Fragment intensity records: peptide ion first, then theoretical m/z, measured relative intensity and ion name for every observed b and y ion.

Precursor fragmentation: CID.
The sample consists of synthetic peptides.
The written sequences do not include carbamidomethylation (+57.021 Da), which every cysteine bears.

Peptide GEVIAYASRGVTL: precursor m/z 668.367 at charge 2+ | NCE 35
233.150 350 y_2
286.140 20 b_3
332.218 10 y_3
389.239 50 y_4
399.224 20 b_4
469.259 10 y_9++
470.261 50 b_5
474.251 20 b_9++
502.762 50 b_10++
525.801 20 y_10++
545.341 80 y_5
552.296 330 b_11++
575.335 30 y_11++
602.820 739 b_12++
632.373 170 y_6
633.324 100 b_6
639.856 30 y_12++
703.410 60 y_7
704.361 70 b_7
791.393 60 b_8
866.473 80 y_8
937.510 50 y_9
947.495 200 b_9
1004.516 70 b_10
1050.594 20 y_10
1103.584 999 b_11

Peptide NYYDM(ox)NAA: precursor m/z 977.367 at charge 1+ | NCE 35
422.170 40 y_4
441.177 30 b_3
537.197 80 y_5
556.204 20 b_4
700.261 210 y_6
703.239 130 b_5
817.282 180 b_6
863.324 70 y_7
888.319 999 b_7

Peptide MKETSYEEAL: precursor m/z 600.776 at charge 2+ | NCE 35
203.139 100 y_2
260.143 87 b_2
332.182 62 y_3
370.668 50 b_6++
389.185 75 b_3
435.189 50 b_7++
461.224 162 y_4
490.233 237 b_4
499.710 225 b_8++
535.256 999 y_9++
577.265 337 b_5
624.288 100 y_5
711.320 125 y_6
740.328 250 b_6
812.367 87 y_7
869.371 200 b_7
941.410 212 y_8
998.414 250 b_8
1069.451 350 b_9

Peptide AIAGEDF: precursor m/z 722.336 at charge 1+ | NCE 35
256.166 40 b_3
281.113 120 y_2
313.187 30 b_4
410.156 60 y_3
442.230 330 b_5
467.177 150 y_4
538.214 949 y_5
557.257 999 b_6

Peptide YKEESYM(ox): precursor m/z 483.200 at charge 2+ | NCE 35
166.053 649 y_1
275.629 20 b_4++
292.166 699 b_2
329.117 509 y_2
400.677 90 b_6++
416.149 779 y_3
421.208 170 b_3
545.191 90 y_4
550.251 819 b_4
637.283 320 b_5
674.234 709 y_5
800.346 999 b_6
802.329 200 y_6

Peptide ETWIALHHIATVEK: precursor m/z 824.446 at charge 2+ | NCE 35
276.155 70 y_2
375.224 53 y_3
399.229 175 y_7++
417.177 88 b_3
467.759 35 y_8++
476.271 140 y_4
530.261 70 b_4
547.309 228 y_5
551.296 18 b_9++
559.819 105 y_10++
586.814 53 b_10++
601.298 123 b_5
616.362 140 y_11++
637.338 70 b_11++
660.393 193 y_6
686.872 88 b_12++
709.401 315 y_12++
714.382 88 b_6
751.394 473 b_13++
759.925 280 y_13++
797.452 631 y_7
851.441 193 b_7
934.510 999 y_8
988.500 193 b_8
1047.595 508 y_9
1101.584 298 b_9
1118.632 754 y_10
1172.621 245 b_10
1231.716 140 y_11
1273.669 35 b_11
1372.737 105 b_12
1501.780 70 b_13

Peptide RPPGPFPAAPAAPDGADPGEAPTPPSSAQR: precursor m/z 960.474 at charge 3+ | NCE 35
371.696 110 y_7++
374.215 20 y_3
446.245 10 b_9++
461.247 10 y_4
470.746 60 y_9++
494.772 20 b_10++
506.265 40 y_10++
530.290 40 b_11++
548.279 20 y_5
565.809 140 b_12++
614.335 10 b_13++
645.331 60 y_6
647.823 709 y_13++
652.357 50 b_6
700.359 30 b_15++
705.336 40 y_14++
735.878 200 b_16++
740.855 10 y_15++
742.384 799 y_7
769.366 40 y_16++
793.392 490 b_17++
820.446 50 b_8
841.918 40 b_18++
843.432 40 y_8
870.429 110 b_19++
875.406 559 y_18++
891.484 230 b_9
910.924 60 y_19++
934.950 729 b_20++
940.485 999 y_9
970.469 150 b_21++
994.969 180 y_21++
1011.522 440 y_10
1018.995 20 b_22++
1030.488 20 y_22++
1059.573 80 b_11
1066.006 10 y_23++
1069.519 879 b_23++
1114.533 20 y_24++
1118.045 20 b_24++
1130.611 480 b_12
1140.564 70 y_11
1197.586 50 y_12
1210.088 40 b_26++
1253.604 50 b_27++
1289.122 80 b_28++
1294.639 380 y_13
1313.630 40 y_28++
1342.690 50 b_14
1353.151 50 b_29++
1409.666 60 y_14
1470.749 70 b_16
1480.703 10 y_15
1537.724 20 y_16
1585.776 330 b_17
1749.804 50 y_18
1868.893 20 b_20
1939.930 30 b_21

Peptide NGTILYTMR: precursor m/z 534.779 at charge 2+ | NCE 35
172.072 42 b_2
175.119 83 y_1
273.119 208 b_3
306.159 83 y_2
386.203 166 b_4
407.207 250 y_3
449.247 42 y_7++
499.287 208 b_5
570.270 624 y_4
662.351 83 b_6
683.354 999 y_5
796.439 833 y_6
894.439 42 b_8
897.486 83 y_7

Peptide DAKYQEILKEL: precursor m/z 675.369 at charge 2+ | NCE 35
261.145 30 y_2
315.166 40 b_3
372.729 20 y_6++
389.239 280 y_3
478.230 140 b_4
502.324 200 y_4
545.301 50 b_9++
582.337 190 y_9++
606.288 100 b_5
609.822 999 b_10++
615.408 110 y_5
617.856 490 y_10++
735.331 140 b_6
744.450 120 y_6
848.415 310 b_7
872.509 120 y_7
961.499 689 b_8
1035.572 340 y_8
1089.594 340 b_9
1163.667 20 y_9

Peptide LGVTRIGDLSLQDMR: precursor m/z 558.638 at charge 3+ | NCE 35
171.113 30 b_2
175.119 70 y_1
211.097 20 y_3++
264.169 20 b_5++
270.181 40 b_3
275.126 40 y_4++
306.159 440 y_2
320.711 10 b_6++
331.668 150 y_5++
349.221 30 b_7++
371.229 50 b_4
375.184 100 y_6++
406.735 140 b_8++
421.186 220 y_3
431.726 130 y_7++
463.277 150 b_9++
489.240 70 y_8++
506.793 230 b_10++
517.750 80 y_9++
527.330 200 b_5
549.245 999 y_4
563.335 20 b_11++
574.292 70 y_10++
627.364 240 b_12++
640.414 50 b_6
652.343 110 y_11++
662.329 350 y_5
684.878 460 b_13++
697.436 70 b_7
702.867 639 y_12++
749.361 350 y_6
750.398 170 b_14++
752.401 579 y_13++
780.912 689 y_14++
812.462 140 b_8
862.445 60 y_7
925.547 120 b_9
977.472 20 y_8
1012.579 80 b_10
1125.663 20 b_11

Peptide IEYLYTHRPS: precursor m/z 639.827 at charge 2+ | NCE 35
203.103 50 y_2
243.134 60 b_2
359.204 50 y_3
380.690 20 y_6++
406.197 120 b_3
437.233 30 y_7++
496.263 110 y_4
519.281 350 b_4
538.780 90 b_8++
583.285 629 y_9++
587.306 999 b_9++
597.310 180 y_5
760.374 250 y_6
783.392 130 b_6
873.458 80 y_7
920.451 20 b_7
1036.521 80 y_8
1076.552 110 b_8
1165.564 20 y_9

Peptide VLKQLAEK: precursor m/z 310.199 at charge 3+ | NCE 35
147.113 10 y_1
213.160 120 b_2
358.719 999 y_6++
415.261 360 y_7++

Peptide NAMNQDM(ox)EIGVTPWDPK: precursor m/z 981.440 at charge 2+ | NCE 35
359.193 60 y_3
431.171 20 b_4
506.777 10 y_9++
545.272 40 y_4
559.229 20 b_5
571.298 30 y_10++
642.325 769 y_5
674.256 30 b_6
743.372 999 y_6
766.359 40 y_13++
821.292 60 b_7
823.380 80 y_14++
842.441 70 y_7
888.900 170 y_15++
899.462 639 y_8
924.419 80 y_16++
950.334 130 b_8
1012.546 110 y_9
1063.418 250 b_9
1120.440 30 b_10
1141.589 60 y_10
1219.508 549 b_11
1288.624 90 y_11
1320.556 430 b_12
1403.651 150 y_12
1531.710 50 y_13
1603.688 90 b_14
1645.753 50 y_14
1718.715 430 b_15